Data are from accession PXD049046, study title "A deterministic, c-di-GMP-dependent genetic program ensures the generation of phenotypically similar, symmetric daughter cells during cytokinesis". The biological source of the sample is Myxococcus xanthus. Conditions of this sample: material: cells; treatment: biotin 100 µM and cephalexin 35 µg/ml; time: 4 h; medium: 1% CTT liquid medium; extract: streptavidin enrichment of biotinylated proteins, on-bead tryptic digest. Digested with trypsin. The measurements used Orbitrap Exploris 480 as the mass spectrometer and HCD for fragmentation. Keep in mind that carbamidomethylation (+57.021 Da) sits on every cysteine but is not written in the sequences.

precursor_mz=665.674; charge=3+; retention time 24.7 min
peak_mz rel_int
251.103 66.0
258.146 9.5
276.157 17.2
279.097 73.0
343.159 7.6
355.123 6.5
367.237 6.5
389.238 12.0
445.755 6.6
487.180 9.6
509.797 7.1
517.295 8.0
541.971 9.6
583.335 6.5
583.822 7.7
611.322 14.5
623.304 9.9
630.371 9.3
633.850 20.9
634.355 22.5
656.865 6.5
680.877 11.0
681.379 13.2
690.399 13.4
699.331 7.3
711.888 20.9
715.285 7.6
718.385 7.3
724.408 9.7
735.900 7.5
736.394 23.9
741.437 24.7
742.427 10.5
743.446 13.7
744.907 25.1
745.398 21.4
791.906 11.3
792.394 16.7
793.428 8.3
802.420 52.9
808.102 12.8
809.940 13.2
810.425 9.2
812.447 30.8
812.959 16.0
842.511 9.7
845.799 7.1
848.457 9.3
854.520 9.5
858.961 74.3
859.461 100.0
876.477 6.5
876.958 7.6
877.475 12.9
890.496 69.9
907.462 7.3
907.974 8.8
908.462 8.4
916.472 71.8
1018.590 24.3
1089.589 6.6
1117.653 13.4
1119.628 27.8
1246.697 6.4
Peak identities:
251.103 → a2
258.146 → y2-H2O
276.157 → y2
279.097 → b2
343.159 → int NEV
389.238 → y3
445.755 → y7++
487.180 → int DQNE
509.797 → y8++
517.295 → y4
611.322 → y15+++
630.371 → y5
680.877 → y11++
681.379 → y11++ iso1
735.900 → y12-H2O++
736.394 → y12-NH3++
744.907 → y12++
802.420 → y13++
858.961 → y14++
859.461 → y14++ iso1
890.496 → y7
907.462 → y15-H2O++
907.974 → y15-NH3++
916.472 → y15++
1018.590 → y8
1117.653 → y9
1246.697 → y10
Sequence: YDLDQNEVKPYLQLEK
Confidence in the match: 99%
Calculated monoisotopic mass: 1993.9997 Da; Share of listed intensity explained: 62%; Cleavages seen: 13 of 15; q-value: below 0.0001; Protein match: M3 family metallopeptidase (HNV28_08790, A0A7Y4IFP8); Location: 393-408; Observed mass: 1994.000 Da